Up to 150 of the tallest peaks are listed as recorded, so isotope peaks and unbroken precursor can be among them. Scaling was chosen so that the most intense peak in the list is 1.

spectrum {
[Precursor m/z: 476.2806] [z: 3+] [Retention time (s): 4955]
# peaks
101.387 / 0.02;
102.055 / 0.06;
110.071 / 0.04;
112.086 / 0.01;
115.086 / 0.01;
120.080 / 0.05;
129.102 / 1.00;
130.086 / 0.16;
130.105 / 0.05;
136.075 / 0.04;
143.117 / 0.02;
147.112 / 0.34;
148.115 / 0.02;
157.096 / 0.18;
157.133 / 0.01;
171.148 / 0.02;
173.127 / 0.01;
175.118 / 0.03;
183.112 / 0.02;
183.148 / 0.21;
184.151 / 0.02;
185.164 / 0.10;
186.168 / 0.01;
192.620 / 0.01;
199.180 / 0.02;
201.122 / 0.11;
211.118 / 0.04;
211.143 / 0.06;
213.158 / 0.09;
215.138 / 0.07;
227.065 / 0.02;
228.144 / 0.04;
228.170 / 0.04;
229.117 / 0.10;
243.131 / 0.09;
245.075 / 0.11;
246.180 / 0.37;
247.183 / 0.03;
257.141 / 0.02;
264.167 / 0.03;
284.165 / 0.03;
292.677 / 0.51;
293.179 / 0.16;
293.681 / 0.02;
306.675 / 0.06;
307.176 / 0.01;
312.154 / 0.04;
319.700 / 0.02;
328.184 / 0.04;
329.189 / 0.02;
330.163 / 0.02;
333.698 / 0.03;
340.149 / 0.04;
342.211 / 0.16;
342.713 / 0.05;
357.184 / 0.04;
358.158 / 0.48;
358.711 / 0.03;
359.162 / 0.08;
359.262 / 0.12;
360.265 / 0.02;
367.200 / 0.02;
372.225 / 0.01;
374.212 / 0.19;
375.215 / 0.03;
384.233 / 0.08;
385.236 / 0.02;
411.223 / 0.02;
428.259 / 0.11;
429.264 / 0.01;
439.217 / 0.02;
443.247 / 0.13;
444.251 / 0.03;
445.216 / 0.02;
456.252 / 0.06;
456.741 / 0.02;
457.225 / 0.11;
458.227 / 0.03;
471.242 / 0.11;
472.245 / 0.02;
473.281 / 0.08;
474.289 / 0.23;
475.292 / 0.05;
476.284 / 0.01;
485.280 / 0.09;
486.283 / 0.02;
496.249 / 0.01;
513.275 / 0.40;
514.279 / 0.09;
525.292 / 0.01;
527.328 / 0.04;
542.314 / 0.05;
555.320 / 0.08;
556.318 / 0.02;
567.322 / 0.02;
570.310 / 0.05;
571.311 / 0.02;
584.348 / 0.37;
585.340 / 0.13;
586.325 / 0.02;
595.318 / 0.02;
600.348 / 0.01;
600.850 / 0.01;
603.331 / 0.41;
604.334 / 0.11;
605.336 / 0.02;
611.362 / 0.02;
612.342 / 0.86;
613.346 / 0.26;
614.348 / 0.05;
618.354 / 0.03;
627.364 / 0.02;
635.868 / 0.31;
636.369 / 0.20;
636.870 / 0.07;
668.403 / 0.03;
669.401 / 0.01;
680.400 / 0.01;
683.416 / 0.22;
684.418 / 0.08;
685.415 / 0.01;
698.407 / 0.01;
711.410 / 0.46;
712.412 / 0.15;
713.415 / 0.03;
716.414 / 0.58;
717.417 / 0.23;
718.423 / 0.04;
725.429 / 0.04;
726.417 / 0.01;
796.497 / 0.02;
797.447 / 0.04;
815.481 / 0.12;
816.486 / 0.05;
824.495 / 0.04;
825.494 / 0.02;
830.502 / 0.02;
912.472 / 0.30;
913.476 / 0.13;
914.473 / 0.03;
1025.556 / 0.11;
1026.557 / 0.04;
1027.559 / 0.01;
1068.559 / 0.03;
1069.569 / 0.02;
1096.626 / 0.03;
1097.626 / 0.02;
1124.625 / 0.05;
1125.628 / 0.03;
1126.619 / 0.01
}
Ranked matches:
#1 GVAREVVLQ[Deamidated]DIVK (confidence 0.99)
Chemical formula: C63H111N17O20 | Intensity explained: 72% | Cleavages seen: 11 of 12 | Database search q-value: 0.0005 | Observed mass: 1425.820 Da | Stretches of unproven order: G1-V2
Fragment matches: y1 = 147.112, y2 = 246.180, y3 = 359.262, y4 = 474.289, y5 = 603.331, y6 = 716.414, y6²⁺ = 358.711, y7 = 815.481, y10²⁺ = 600.348, y11²⁺ = 635.868, b2 = 157.096, b4 = 384.233, b4²⁺ = 192.620, b5 = 513.275, b5²⁺ = 257.141, b6 = 612.342, b6²⁺ = 306.675, b7 = 711.410, b8 = 824.495, b10 = 1068.559, y1-NH3 = 130.086, y2-H2O = 228.170, y6-H2O = 698.407, b5-NH3 = 496.249, b6-NH3 = 595.318, a2 = 129.102, a5 = 485.280, a6 = 584.348, a7 = 683.416, a8 = 796.497, int(VL-CO) = 185.164, int(EV-CO) = 201.122, int(VL) = 213.158, int(LQ[Deamidated]-CO) = 215.138, int(AR) = 228.144, int(EV) = 229.117, int(LQ[Deamidated]) = 243.131, int(Q[Deamidated]D) = 245.075, int(EVV) = 328.184, int(ARE) = 357.184, int(LQ[Deamidated]D) = 358.158, int(VARE) = 456.252, int(VLQ[Deamidated]D) = 457.225, int(LQ[Deamidated]DI) = 471.242, imm E = 102.055, imm R-NH3 = 112.086, a2 13C = 130.105, y1 13C = 148.115, int(VL-CO) 13C = 186.168, y2 13C = 247.183, b6²⁺ 13C = 307.176, int(LQ[Deamidated]D) 13C = 359.162, y3 13C = 360.265, b4 13C = 385.236, int(VLQ[Deamidated]D) 13C = 458.227, int(LQ[Deamidated]DI) 13C = 472.245, y4 13C = 475.292, a5 13C = 486.283, b5 13C = 514.279, y10²⁺ 13C = 600.850, y5 13C = 604.334, y5 13C2 = 605.336, b6 13C = 613.346, b6 13C2 = 614.348, y11²⁺ 13C = 636.369, y11²⁺ 13C2 = 636.870, a7 13C = 684.418, b7 13C = 712.412, b7 13C2 = 713.415, y6 13C = 717.417, y6 13C2 = 718.423, y7 13C = 816.486, b8 13C = 825.494, b10 13C = 1069.569

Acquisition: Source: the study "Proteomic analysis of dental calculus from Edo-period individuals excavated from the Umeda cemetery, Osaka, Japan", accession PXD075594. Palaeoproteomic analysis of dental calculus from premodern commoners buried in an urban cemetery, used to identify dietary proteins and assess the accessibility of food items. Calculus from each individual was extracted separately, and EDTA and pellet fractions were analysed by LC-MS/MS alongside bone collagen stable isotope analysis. The sample: organism: Homo sapiens; material: dental calculus (archaeological). The protease used was trypsin. Spectra were recorded on Q Exactive Plus using HCD fragmentation.